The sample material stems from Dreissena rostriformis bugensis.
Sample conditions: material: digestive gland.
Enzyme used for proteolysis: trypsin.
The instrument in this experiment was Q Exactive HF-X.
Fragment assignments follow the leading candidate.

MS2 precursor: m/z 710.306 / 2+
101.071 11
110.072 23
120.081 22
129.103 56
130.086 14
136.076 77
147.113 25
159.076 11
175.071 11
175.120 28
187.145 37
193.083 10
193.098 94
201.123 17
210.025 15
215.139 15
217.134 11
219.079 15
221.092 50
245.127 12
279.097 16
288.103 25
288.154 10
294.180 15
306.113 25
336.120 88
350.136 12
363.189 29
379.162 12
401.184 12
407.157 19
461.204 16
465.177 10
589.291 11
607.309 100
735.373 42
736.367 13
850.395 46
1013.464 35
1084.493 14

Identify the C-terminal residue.
Lysine [K].

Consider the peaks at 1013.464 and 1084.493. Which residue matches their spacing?
The gap amounts to 71.029; the matching residue is alanine (A) at residue mass 71.037.

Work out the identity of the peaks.
- 147.113: y1
- 363.189: y3
- 607.309: y5
- 735.373: y7
- 850.395: y8
- 1013.464: y9
- 1084.493: y10
- 221.092: b2
- 336.120: b3
- 407.157: b4
- 129.103: y1-H2O
- 130.086: y1-NH3
- 193.098: a2
- 379.162: a4
- 217.134: PF-CO internal
- 245.127: PF internal
- 279.097: YD internal
- 350.136: YDA internal
- 461.204: PFSE internal
- 120.081: imm F
- 136.076: imm Y

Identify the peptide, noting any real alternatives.
GYDAYDGAPFSEK, high

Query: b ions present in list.
b2, b3 and b4.

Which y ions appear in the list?
y1, y3, y5, y7, y8, y9 and y10.

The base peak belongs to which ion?
The peak at m/z 607.309 is y5: the last 5 residues (PFSEK), charge 1+.

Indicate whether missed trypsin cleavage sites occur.
It has none.